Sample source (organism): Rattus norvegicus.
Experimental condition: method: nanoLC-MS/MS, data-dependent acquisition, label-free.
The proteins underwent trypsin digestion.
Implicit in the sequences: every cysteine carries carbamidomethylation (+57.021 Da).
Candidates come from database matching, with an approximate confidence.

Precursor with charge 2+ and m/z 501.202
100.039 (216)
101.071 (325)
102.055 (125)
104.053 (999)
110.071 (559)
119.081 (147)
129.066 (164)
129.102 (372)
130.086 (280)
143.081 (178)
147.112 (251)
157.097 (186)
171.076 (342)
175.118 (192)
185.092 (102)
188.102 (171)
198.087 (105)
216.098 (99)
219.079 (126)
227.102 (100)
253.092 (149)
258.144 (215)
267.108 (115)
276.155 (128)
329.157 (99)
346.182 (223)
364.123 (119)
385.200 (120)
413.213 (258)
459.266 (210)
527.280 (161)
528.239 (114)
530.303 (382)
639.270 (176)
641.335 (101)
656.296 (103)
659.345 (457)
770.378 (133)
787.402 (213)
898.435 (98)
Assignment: [+42.0106]-GDMQDHEK
Match probability: 99%
Modified residues: acetylation on the N-terminus; Elemental formula: C39H60N12O17S; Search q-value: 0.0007; Protein match: Band 3 anion transport protein (Slc4a1, P23562); Position in protein: 2-9; Organism: Rattus norvegicus; Residues the ladder does not order: D2-M3
Identified fragments: 104.05 imm. M | 110.07 imm. H | 129.10 y(1)-H2O | 101.07 imm. Q | 130.09 y(1)-NH3 | 413.21 y(3) | 147.11 y(1) | 100.04 b(1) | 258.14 y(2)-H2O | 639.27 y(5)-NH3 | 276.16 y(2) | 102.06 imm. E | 528.24 y(4) | 656.30 y(5)